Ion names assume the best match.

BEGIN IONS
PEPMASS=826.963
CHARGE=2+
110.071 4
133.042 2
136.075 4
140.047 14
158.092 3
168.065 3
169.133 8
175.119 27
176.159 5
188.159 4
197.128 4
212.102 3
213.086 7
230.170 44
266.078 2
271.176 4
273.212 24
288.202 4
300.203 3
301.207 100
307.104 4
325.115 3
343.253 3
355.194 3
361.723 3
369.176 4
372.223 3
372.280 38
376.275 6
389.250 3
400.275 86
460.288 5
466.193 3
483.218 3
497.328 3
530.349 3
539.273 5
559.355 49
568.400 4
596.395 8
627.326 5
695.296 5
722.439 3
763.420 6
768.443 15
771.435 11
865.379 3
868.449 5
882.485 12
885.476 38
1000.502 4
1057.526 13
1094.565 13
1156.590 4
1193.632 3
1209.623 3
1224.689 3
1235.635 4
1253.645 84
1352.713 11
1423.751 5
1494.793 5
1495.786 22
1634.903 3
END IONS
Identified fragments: 158.092 [y1-NH3] | 169.133 [internal-VP-CO] | 175.119 [y1] | 197.128 [internal-VP] | 212.102 [internal-NP] | 213.086 [internal-PD] | 230.170 [cleaved tag] | 271.176 [y2-NH3] | 273.212 [a1] | 288.202 [y2] | 301.207 [b1] | 369.176 [internal-PVGD] | 372.223 [y3-NH3] | 372.280 [a2] | 389.250 [y3] | 400.275 [b2] | 460.288 [y4] | 483.218 [internal-PVGDN] | 497.328 [b3] | 559.355 [y5] | 568.400 [a4] | 596.395 [b4] | 627.326 [y12²⁺] | 768.443 [b6] | 771.435 [y7] | 868.449 [y8-NH3] | 882.485 [b7] | 885.476 [y8] | 1000.502 [y9] | 1057.526 [y10] | 1094.565 [b9] | 1156.590 [y11] | 1193.632 [b10] | 1235.635 [y12-H2O] | 1253.645 [y12] | 1352.713 [y13]
Candidates: {"(tmt)-AVPVGDNPDVATLR": "almost certain"}
PTMs: a TMT 6/10/11-plex tag on the N-terminus; Elemental formula: C69[13C]4H122N19[15N]O23; Theoretical neutral mass: 1651.9096 Da; Bond coverage: 12 of 13; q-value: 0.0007; Protein match: Uncharacterized protein (NEMVEDRAFT_v1g207973, A7S7G4); Position in protein: 490-503; Peptide ends: one end was not made by the enzyme; Order taken from the database: P8-D9

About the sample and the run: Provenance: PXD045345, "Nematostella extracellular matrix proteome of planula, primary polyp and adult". Sample source (organism): Nematostella vectensis. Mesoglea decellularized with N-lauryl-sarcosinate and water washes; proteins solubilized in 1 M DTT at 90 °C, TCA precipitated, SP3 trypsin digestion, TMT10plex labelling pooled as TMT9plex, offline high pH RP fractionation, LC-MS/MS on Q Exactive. Sample conditions: material: decellularized mesoglea (extracellular matrix). Cleaved with trypsin. The instrument was Q Exactive.